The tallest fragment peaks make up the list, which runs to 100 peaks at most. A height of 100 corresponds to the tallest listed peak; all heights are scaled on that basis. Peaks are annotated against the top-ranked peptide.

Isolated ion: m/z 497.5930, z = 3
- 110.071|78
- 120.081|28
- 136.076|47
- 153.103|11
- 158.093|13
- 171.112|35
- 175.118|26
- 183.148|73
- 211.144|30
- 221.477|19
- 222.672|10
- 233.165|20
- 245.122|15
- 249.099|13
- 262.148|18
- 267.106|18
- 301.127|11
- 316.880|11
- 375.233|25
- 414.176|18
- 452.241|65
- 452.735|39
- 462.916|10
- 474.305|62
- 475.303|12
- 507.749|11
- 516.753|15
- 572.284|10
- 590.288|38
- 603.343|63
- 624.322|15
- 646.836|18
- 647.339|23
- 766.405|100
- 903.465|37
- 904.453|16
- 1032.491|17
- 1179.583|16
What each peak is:
766.41 y(6)
110.07 Imm-H
183.15 PI-CO internal
452.24 y(7)++
603.34 y(5)
474.31 y(4)
136.08 Imm-Y
590.29 y(9)++
903.47 y(7)
171.11 a(2)
211.14 PI internal
120.08 Imm-F
175.12 y(1)
375.23 y(3)
647.34 y(10)++ isotope
414.18 FEH internal
262.15 y(2)
646.84 y(10)++
267.11 EH internal
1032.49 y(8)
1179.58 y(9)
516.75 y(8)++
245.12 y(2)-NH3
158.09 y(1)-NH3
249.10 EH-H2O internal
507.75 y(8)-H2O++
301.13 HY internal
Top candidate: TPIFEHYEVISR (confident)
PTMs: none
Chemical formula: C69H103N17O20
Calculated mass: 1489.7565 Da
Share of listed intensity explained: 84%
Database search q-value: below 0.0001
Source protein: Histidine--tRNA ligase (hisS, Q04I50)
Position in protein: 41-52
Species: Streptococcus pneumoniae
Measured neutral mass: 1489.757 Da

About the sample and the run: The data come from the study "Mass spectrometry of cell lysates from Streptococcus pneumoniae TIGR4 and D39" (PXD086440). Organisms in this study: Streptococcus pneumoniae TIGR4 and Streptococcus pneumoniae D39. The proteins were cleaved with trypsin. For these measurements the instrument was Q Exactive HF.